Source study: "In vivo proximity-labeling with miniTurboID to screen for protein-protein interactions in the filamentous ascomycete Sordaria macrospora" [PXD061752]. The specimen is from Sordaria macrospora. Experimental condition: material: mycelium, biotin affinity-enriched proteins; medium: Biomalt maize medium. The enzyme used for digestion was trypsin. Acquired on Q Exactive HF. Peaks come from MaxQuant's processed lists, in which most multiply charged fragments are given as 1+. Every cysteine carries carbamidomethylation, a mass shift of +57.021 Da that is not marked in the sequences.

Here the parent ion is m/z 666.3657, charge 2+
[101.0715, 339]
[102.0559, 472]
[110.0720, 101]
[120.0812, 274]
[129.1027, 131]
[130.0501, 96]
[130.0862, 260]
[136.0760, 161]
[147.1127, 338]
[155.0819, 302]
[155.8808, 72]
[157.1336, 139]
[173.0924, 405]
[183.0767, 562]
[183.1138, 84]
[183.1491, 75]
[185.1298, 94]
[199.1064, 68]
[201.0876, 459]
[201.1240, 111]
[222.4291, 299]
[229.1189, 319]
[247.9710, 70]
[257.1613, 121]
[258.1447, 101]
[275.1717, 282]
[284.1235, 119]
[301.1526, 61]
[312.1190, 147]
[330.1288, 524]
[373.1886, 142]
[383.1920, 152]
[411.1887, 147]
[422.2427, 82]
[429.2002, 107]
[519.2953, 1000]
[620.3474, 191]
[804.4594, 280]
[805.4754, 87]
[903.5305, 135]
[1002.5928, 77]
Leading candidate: EAEVVALTPFQK, probability 99%
Mods: none
Elemental formula: C61H98N14O19
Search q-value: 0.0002
Observed mass: 1330.717 Da
Order not fixed by the main ion series: E1-A2, A6-L7
Explained peaks: 519.2953: y(4), 183.0767: b(2)-H2O, 330.1288: b(3), 102.0559: a(1), 201.0876: b(2), 173.0924: a(2), 101.0715: imm Q, 147.1127: y(1), 229.1189: int. EV, 275.1717: y(2), 804.4594: y(7), 120.0812: imm F, 130.0862: y(1)-NH3, 620.3474: y(5), 312.1190: b(3)-H2O, 411.1887: b(4)-H2O, 373.1886: int. PFQ, 157.1336: int. AL-CO, 903.5305: y(8), 129.1027: y(1)-H2O, 257.1613: y(2)-H2O, 201.1240: int. EV-CO, 429.2002: b(4), 258.1447: y(2)-NH3, 185.1298: int. AL, 422.2427: y(3), 1002.5928: y(9), 199.1064: int. TP